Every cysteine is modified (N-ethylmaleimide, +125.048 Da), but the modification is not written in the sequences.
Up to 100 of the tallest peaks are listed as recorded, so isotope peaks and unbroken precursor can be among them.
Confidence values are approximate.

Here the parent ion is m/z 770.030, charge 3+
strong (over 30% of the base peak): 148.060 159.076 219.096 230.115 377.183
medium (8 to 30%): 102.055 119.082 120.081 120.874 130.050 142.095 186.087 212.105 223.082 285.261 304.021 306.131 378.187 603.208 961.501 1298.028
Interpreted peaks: 148.060 (y1 +E), 219.096 (y2 +A), 306.131 (y3 +S), 230.115 (b2 +TQ), 377.183 (b3 +F), 130.050 (y1-H2O), 212.105 (b2-H2O), 159.076 (int. SA), 186.087 (int. AN), 102.055 (Imm-E), 120.081 (Imm-F), 378.187 (b3 13C)
Putative peptide: TQFMGPEGVANVSLSNIAGESAE
Chance of being right: 60%
Observed mass: 2307.068 Da

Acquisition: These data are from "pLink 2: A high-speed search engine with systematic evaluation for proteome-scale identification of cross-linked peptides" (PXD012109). Organism(s): Escherichia coli. Protease: trypsin. The peptide ions were fragmented by HCD; the mass spectrometer was Q Exactive.